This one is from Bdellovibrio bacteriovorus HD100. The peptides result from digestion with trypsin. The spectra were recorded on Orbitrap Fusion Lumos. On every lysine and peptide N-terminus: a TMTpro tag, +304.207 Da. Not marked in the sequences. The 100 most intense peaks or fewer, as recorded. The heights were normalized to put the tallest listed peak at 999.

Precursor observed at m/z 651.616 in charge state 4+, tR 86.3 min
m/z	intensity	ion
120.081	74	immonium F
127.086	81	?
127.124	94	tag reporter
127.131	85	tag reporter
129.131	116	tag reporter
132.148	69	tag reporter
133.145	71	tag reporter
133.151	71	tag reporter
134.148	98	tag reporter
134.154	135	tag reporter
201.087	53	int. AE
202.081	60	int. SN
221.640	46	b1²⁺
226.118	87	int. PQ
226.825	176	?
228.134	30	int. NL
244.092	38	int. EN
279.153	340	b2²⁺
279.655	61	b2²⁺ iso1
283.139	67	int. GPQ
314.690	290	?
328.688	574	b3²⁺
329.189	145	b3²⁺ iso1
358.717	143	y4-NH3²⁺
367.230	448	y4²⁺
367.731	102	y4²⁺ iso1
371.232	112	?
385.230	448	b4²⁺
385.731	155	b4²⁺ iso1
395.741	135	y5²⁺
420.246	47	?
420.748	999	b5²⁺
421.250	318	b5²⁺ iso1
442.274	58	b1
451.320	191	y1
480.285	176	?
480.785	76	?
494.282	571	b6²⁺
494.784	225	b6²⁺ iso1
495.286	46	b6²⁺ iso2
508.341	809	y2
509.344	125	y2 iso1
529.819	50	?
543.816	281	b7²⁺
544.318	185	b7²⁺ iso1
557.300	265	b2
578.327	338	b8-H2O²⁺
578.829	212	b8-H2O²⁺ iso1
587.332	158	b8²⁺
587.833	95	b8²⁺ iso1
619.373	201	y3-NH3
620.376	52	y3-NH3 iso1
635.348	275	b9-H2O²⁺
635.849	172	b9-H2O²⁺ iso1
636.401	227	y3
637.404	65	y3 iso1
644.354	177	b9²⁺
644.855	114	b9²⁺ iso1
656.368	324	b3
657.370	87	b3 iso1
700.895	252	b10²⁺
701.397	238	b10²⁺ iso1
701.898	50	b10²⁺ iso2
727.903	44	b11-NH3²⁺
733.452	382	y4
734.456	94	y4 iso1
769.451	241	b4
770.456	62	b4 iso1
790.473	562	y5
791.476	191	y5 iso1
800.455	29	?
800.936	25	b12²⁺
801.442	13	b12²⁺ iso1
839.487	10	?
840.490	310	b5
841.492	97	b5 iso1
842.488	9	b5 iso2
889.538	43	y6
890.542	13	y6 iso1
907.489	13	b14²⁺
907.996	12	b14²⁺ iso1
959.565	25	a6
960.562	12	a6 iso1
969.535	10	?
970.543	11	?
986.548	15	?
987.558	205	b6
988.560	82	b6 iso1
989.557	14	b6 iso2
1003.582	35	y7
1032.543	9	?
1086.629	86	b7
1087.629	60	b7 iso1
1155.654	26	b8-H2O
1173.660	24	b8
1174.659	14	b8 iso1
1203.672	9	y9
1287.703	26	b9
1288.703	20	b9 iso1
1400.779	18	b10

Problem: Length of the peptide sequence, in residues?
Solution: It contains 19 residues.

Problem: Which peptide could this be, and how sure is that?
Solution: HDVIAFVSNLAENVGPQGK
How sure: high

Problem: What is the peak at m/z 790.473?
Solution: m/z 790.473 = y5; the last 5 residues (GPQGK), charge 1+.

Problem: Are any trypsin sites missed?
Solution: There are none.

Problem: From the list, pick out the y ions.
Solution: y1, y2, y3, y4, y5, y6, y7 and y9.